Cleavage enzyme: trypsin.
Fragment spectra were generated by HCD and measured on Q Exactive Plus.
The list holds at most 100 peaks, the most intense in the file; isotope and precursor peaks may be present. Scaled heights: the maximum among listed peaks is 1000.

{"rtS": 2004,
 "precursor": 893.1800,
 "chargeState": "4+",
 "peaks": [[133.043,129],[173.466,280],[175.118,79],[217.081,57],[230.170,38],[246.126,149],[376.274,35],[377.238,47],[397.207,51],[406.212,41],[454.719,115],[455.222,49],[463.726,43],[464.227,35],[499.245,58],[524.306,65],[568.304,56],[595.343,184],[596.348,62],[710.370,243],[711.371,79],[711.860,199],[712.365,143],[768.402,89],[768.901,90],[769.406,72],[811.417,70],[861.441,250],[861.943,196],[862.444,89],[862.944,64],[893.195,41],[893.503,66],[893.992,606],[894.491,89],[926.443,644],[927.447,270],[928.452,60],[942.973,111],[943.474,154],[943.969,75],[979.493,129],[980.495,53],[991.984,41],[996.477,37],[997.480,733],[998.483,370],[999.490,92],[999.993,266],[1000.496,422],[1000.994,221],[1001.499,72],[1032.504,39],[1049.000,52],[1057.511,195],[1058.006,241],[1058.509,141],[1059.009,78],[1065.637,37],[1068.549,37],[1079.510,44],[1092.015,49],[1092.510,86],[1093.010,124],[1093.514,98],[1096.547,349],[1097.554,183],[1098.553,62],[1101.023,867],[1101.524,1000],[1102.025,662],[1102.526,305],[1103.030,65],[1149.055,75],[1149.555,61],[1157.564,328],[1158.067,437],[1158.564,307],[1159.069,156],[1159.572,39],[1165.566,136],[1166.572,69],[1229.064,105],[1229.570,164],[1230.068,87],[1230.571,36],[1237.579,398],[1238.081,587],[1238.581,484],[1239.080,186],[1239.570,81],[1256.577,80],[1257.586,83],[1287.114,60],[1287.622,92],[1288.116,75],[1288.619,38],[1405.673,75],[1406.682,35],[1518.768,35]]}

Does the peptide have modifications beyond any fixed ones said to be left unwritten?
Yes, the following: a TMT 6/10/11-plex tag on the N-terminus, carbamidomethylation on C9 and carbamidomethylation on C22.

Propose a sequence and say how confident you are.
1. (+229.16)-FFADTDAVC(+57.02)ISDNYWLGTERPC(+57.02)LTYGLR, probability 0.99

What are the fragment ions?
1101.524 → y18²⁺ M+1
1101.023 → y18²⁺
997.480 → b7
1102.025 → y18²⁺ M+2
926.443 → b6
1238.081 → y20²⁺ M+1
1238.581 → y20²⁺ M+2
1158.067 → y19²⁺ M+1
1000.496 → y16²⁺ M+1
1237.579 → y20²⁺
998.483 → b7 M+1
1096.547 → b8
1157.564 → y19²⁺
1158.564 → y19²⁺ M+2
1102.526 → y18²⁺ M+3
927.447 → b6 M+1
999.993 → y16²⁺
861.441 → y14²⁺
710.370 → b4
1058.006 → y17²⁺ M+1
1000.994 → y16²⁺ M+2
711.860 → y12²⁺
861.943 → y14²⁺ M+1
1057.511 → y17²⁺
1239.080 → y20²⁺ M+3
595.343 → b3
1097.554 → b8 M+1
1229.570 → y20-NH3²⁺ M+1
1159.069 → y19²⁺ M+3
943.474 → y15²⁺ M+1
712.365 → y12²⁺ M+1
1058.509 → y17²⁺ M+2
133.043 → immonium C(cam)
979.493 → y8
1093.010 → y18-NH3²⁺ M+1
942.973 → y15²⁺
1229.064 → y20-NH3²⁺
1093.514 → y18-NH3²⁺ M+2
999.490 → b7 M+2
1287.622 → y21²⁺ M+1
768.901 → y13²⁺ M+1
862.444 → y14²⁺ M+2
768.402 → y13²⁺
1230.068 → y20-NH3²⁺ M+2
1092.510 → y18-NH3²⁺
1257.586 → b9 M+1
1256.577 → b9
711.371 → b4 M+1
175.118 → y1
1059.009 → y17²⁺ M+3
1149.055 → y19-NH3²⁺
1405.673 → y12-NH3
943.969 → y15²⁺ M+2
1288.116 → y21²⁺ M+2
769.406 → y13²⁺ M+2
1001.499 → y16²⁺ M+3
811.417 → b5
524.306 → b2
862.944 → y14²⁺ M+3
1098.553 → b8 M+2
596.348 → b3 M+1
1149.555 → y19-NH3²⁺ M+1
1287.114 → y21²⁺
928.452 → b6 M+2
217.081 → DT internal
568.304 → y9²⁺
980.495 → y8 M+1
1049.000 → y17-NH3²⁺
1092.015 → y18-H2O²⁺
377.238 → b1
230.170 → tag ion
1288.619 → y21²⁺ M+3
1068.549 → a8
1230.571 → y20-NH3²⁺ M+3
1406.682 → y12-NH3 M+1
1518.768 → y13-NH3

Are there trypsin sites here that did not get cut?
No missed sites.